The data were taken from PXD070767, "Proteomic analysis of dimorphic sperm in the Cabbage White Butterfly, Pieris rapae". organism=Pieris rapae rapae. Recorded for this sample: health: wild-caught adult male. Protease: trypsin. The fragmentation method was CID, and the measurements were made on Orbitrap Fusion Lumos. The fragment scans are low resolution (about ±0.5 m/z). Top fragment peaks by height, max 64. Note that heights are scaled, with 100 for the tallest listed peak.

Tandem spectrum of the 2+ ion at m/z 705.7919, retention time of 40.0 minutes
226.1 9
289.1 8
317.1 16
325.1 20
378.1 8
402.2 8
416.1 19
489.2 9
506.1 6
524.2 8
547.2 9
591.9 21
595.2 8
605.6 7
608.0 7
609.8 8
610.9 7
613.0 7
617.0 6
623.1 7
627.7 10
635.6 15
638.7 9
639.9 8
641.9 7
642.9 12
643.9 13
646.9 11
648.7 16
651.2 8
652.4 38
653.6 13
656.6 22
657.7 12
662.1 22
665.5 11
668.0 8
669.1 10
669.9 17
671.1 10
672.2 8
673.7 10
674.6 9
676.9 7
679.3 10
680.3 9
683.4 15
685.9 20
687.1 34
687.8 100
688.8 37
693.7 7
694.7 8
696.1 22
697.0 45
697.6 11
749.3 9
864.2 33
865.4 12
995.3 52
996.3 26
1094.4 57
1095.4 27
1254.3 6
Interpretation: [+57.0215]-VC[+57.0215]VMDNEQC[+57.0215]AK (prob. 0.85)
PTMs: carbamidomethylation on the N-terminus, carbamidomethylation on C2 and carbamidomethylation on C9; Monoisotopic mass: 1409.5738 Da; Bonds covered: 7 of 10; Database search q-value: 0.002; Order not shown by the fragments: N6-E7, C9-K11
Marked peaks: [(1094.4, "y9"), (995.3, "y8"), (697.0, "p-18^2+"), (864.2, "y7"), (1095.4, "y9 isotope"), (996.3, "y8 isotope"), (662.1, "b5"), (416.1, "b3"), (317.1, "b2"), (865.4, "y7 isotope"), (627.7, "y10^2+"), (489.2, "y4-17 or y8-18^2+"), (749.3, "y6"), (547.2, "b4"), (378.1, "y3"), (289.1, "a2"), (1254.3, "y10"), (506.1, "y4")]